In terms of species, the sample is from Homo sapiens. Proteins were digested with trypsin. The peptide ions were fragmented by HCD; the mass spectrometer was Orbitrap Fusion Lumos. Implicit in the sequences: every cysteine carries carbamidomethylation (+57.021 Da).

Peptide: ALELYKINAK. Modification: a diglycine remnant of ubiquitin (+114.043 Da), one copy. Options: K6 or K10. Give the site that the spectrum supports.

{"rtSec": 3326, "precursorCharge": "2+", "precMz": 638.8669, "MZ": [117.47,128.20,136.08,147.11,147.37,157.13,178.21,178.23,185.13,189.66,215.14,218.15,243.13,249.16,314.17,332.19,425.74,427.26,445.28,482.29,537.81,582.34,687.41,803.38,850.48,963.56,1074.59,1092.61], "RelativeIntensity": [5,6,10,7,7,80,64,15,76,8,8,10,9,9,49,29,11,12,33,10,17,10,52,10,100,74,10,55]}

The site is K6, and the peptide is written ALELYK(gg)INAK. Placement on K6 fits y1 at 147.11, y2 at 218.15 and y4 at 445.28; placement on K10 does not.

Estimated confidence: 0.99
Annotation:
m/z 147.11: y1
m/z 218.15: y2
m/z 332.19: y3
m/z 445.28: y4
m/z 687.41: y5
m/z 850.48: y6
m/z 425.74: y6(2+)
m/z 963.56: y7
m/z 482.29: y7(2+)
m/z 1092.61: y8
m/z 185.13: b2
m/z 314.17: b3
m/z 427.26: b4
m/z 1074.59: y8-H2O
m/z 157.13: a2
m/z 215.14: int. LE-CO
m/z 243.13: int. LE
m/z 136.08: imm Y